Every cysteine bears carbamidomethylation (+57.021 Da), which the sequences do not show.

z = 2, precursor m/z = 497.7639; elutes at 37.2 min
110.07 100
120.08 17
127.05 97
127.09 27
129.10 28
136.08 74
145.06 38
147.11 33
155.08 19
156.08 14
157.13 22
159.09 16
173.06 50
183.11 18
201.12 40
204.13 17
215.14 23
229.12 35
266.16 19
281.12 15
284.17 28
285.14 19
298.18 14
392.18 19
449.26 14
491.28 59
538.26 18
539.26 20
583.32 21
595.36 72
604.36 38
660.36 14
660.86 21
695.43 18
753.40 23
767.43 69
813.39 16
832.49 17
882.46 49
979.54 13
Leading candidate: ELTLEFSR
Conf.: low, 60%
Fragment ions:
y4	538.26
a2	215.14
immonium F	120.08

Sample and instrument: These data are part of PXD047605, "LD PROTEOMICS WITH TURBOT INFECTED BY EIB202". The sample was taken from Scophthalmus maximus. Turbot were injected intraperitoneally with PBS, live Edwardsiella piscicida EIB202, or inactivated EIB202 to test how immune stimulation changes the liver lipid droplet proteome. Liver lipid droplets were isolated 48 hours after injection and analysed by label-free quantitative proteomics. Recorded for this sample: material: liver lipid droplets; time: 48 hours post-injection; treatment: PBS injection (control). Digest: trypsin. MS2 spectra: HCD, acquired on Q Exactive HF.